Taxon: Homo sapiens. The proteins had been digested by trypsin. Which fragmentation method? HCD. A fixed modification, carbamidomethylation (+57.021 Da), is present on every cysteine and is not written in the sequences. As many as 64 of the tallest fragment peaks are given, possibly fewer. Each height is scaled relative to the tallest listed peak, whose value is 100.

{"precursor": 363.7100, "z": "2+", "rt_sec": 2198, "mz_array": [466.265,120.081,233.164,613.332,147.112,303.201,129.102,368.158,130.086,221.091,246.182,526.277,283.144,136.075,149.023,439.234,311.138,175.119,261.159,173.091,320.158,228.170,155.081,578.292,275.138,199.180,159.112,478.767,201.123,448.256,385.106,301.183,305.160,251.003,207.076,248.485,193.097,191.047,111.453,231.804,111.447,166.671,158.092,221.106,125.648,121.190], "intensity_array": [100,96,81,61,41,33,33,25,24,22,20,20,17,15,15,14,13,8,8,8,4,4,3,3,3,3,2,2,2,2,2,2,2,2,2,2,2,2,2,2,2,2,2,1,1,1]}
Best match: LFYGVK
Estimated probability: 90%
PTMs: none
Formula: C37H55N7O8
Calculated mass: 725.4112 Da
Error: -7.9 ppm
Intensity explained: 85%
Precursor neutral mass: 725.405 Da
Peaks accounted for:
147.112	y1
246.182	y2
303.201	y3
466.265	y4
613.332	y5
261.159	b2
129.102	y1-H2O
130.086	y1-NH3
228.170	y2-H2O
448.256	y4-H2O
233.164	a2
193.097	int YG-CO
221.091	int YG
283.144	int FY-CO
311.138	int FY
320.158	int YGV
368.158	int FYG
120.081	imm F
136.075	imm Y